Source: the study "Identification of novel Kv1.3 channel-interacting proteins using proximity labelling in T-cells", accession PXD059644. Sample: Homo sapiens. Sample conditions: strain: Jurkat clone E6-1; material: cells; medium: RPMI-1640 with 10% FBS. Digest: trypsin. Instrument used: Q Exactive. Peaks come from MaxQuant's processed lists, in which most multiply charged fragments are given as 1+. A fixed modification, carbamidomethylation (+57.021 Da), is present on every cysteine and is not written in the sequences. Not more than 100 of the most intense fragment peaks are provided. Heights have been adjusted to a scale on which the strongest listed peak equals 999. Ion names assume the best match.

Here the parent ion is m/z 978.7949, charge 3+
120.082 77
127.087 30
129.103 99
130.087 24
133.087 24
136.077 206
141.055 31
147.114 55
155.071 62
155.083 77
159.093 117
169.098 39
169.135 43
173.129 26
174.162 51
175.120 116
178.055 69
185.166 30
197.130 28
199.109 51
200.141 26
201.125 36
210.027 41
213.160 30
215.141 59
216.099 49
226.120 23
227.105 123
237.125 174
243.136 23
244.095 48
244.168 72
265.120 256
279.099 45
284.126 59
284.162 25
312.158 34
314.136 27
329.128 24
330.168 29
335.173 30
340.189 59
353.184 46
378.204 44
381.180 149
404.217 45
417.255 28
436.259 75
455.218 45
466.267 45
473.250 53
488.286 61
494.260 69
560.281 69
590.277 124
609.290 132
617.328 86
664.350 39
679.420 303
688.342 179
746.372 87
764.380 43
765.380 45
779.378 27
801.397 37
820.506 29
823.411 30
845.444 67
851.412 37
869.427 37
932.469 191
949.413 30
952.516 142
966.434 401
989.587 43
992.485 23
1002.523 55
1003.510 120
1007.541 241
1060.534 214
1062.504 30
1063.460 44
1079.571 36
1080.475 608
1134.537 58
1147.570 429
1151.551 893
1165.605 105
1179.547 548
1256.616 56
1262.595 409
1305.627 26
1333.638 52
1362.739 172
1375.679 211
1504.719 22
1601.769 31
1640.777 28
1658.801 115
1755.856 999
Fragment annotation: 175.120 [y1 +R], 488.286 [y4 +ALE], 617.328 [y5 +E], 746.372 [y6 +E], 845.444 [y7 +V], 932.469 [y8 +S], 1003.510 [y9 +A], 1060.534 [y10 +G], 1147.570 [y11 +S], 1262.595 [y12 +D], 1375.679 [y13 +L], 1504.719 [y14 +E], 1601.769 [y15 +P], 801.397 [y15^2], 1658.801 [y16 +G], 1755.856 [y17 +P], 473.250 [b5], 237.125 [b5^2], 560.281 [b6 +S], 688.342 [b7 +Q], 851.412 [b8 +Y], 966.434 [b9 +D], 1080.475 [b10 +N], 1179.547 [b11 +V], 590.277 [b11^2], 1333.638 [b13 +PG], 1640.777 [y16-H2O], 869.427 [y17-H2O^2], 949.413 [b9-NH3], 1063.460 [b10-NH3], 823.411 [a8], 1151.551 [a11], 1305.627 [a13], 127.087 [PG-CO internal], 155.083 [PG internal], 169.135 [VP-CO internal], 197.130 [VP internal], 199.109 [PE-CO internal], 215.141 [EL-CO internal], 216.099 [SQ internal], 227.105 [PE internal], 243.136 [EL internal], 279.099 [YD internal], 284.126 [GPE internal], 340.189 [PEL internal], 381.180 [PGPE internal], 455.218 [PELD internal], 609.290 [PGPELD internal], 136.077 [imm. Y]
Likeliest peptide: RGSTASQYDNVPGPELDSGASVEEALER, very high
Mods: none
Chemical formula: C121H192N36O49
Calculated monoisotopic mass: 2933.3639 Da
Error: -0.3 ppm
Bonds covered: 21 of 27
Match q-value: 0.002
Source protein: USP6 N-terminal-like protein (USP6NL, Q92738)
Protein positions: 544-571
Measured neutral mass: 2933.363 Da